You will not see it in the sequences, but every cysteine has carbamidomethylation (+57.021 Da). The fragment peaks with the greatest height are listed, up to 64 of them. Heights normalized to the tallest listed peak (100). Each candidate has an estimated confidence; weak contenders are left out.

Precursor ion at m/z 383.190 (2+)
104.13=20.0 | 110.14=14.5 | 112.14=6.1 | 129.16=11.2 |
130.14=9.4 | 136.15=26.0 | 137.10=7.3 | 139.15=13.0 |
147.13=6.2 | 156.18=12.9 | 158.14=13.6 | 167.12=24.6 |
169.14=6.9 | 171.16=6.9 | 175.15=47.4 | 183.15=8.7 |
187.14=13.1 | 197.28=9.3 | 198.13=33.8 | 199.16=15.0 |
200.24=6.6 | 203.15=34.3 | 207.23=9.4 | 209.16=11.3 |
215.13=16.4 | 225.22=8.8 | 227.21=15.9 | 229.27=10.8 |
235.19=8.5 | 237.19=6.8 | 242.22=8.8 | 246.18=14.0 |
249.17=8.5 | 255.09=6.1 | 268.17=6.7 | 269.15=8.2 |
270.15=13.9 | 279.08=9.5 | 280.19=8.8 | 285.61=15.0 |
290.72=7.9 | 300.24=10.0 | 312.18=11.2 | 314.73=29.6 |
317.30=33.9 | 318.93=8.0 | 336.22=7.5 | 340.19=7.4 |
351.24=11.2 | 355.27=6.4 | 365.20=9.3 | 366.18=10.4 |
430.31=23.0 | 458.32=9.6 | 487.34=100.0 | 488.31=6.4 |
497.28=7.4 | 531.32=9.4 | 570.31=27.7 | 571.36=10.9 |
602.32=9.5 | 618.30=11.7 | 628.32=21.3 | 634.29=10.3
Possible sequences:
  M(ox)MGLAAR: 0.75
  MM(ox)GLAAR: 0.20
Localization is not certain.
Neutral mass: 764.365 Da
Peak assignments for the first candidate: 487.34: y5 | 175.15: y1 | 317.30: y3 | 430.31: y4 | 104.13: imm M | 246.18: y2 | 158.14: y1-NH3 | 618.30: y6 | 279.08: b2 | 336.22: b3 | 488.31: y5+i

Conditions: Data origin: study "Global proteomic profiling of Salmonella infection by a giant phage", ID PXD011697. Recorded for this sample: organism: Salmonella enterica serovar Typhimurium; material: cells; medium: M9CA medium with glucose. The digestion used trypsin. The measurements were made on Orbitrap Fusion Lumos. Fragments were measured at unit resolution, so match them within 0.5 m/z.